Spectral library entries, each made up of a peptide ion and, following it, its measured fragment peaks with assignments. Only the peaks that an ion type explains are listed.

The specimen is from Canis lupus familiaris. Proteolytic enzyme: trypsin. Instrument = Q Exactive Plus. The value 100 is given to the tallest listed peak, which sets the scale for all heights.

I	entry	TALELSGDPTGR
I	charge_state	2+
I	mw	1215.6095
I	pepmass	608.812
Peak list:
102.055 (35) (Imm-E)
112.087 (7) (Imm-R-NH3)
145.097 (43) (a2)
155.081 (5) (b2-H2O)
158.093 (9) (y1-NH3)
173.092 (63) (b2)
175.119 (26) (y1)
232.140 (14) (y2)
268.163 (5) (b3-H2O)
286.176 (17) (b3)
413.213 (11) (y4-NH3)
415.219 (6) (b4)
430.240 (100) (y4)
602.286 (11) (y6)
689.321 (33) (y7)
802.405 (30) (y8)
931.447 (20) (y9)
1044.529 (7) (y10)
Confidence in the match: 99%

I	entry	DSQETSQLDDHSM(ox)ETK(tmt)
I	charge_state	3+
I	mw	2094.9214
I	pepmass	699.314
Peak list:
101.071 (100) (Imm-Q)
102.055 (9) (Imm-E)
110.071 (48) (Imm-H)
175.071 (35) (a2)
185.056 (26) (b2-H2O)
198.087 (12) (int(SQ-H2O))
203.065 (26) (b2)
216.098 (31) (int(SQ))
225.098 (11) (int(HS))
230.113 (10) (int(QE-CO))
230.170 (32) (tag ion)
240.097 (7) (int(QE-H2O))
253.093 (13) (int(DH))
258.110 (19) (int(QE))
313.115 (27) (b3-H2O)
317.146 (7) (int(TSQ))
331.124 (12) (b3)
376.274 (30) (y1)
457.250 (10) (y6-CH4SO++)
460.167 (9) (b4)
477.324 (29) (y2)
489.249 (12) (y6++)
546.764 (14) (y7++)
572.275 (6) (y8-CH4SO++)
604.275 (13) (y8++)
606.365 (17) (y3)
628.818 (10) (y9-CH4SO++)
660.818 (21) (y9++)
689.404 (28) (y4-CH4SO)
716.335 (13) (y10-NH3++)
736.363 (15) (y11-CH4SO++)
753.397 (8) (y4)
768.364 (26) (y11++)
776.435 (37) (y5-CH4SO)
786.892 (16) (y12-CH4SO++)
818.885 (21) (y12++)
840.427 (17) (y5)
874.399 (6) (y13-H2O++)
883.400 (7) (y13++)
Confidence in the match: 99%

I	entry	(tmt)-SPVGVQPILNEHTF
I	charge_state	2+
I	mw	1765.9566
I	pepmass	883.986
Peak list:
101.071 (5) (Imm-Q)
110.072 (100) (Imm-H)
183.149 (18) (int(PI-CO))
211.144 (10) (int(PI))
221.103 (7) (int(HT-H2O))
228.134 (6) (int(VQ))
230.170 (35) (tag ion)
239.114 (20) (int(HT))
244.093 (4) (int(NE))
249.098 (6) (int(EH-H2O))
254.150 (4) (int(PVG))
267.108 (11) (int(EH))
267.135 (4) (y2)
289.207 (13) (a1)
317.202 (35) (b1)
324.229 (5) (int(PIL))
353.219 (4) (int(PVGV))
381.151 (5) (int(NEH))
386.182 (21) (y3-H2O)
404.193 (16) (y3)
438.271 (6) (int(VQPI))
481.277 (5) (int(PVGVQ))
485.328 (5) (a3)
513.324 (14) (b3)
515.225 (4) (y4-H2O)
567.314 (7) (int(PILNE))
570.345 (26) (b4)
641.418 (11) (a5)
647.278 (5) (y5)
669.413 (33) (b5)
750.922 (8) (b12++)
760.361 (4) (y6)
769.480 (7) (a6)
792.940 (3) (b13-NH3++)
797.471 (68) (b6)
801.446 (8) (b13++)
874.982 (11) (precursor-H2O++)
875.478 (16) (precursor-NH3++)
894.531 (4) (b7)
970.497 (6) (y8)
979.614 (5) (a8)
1007.609 (16) (b8)
1120.693 (10) (b9)
1234.737 (8) (b10)
1363.780 (12) (b11)
Confidence in the match: 99%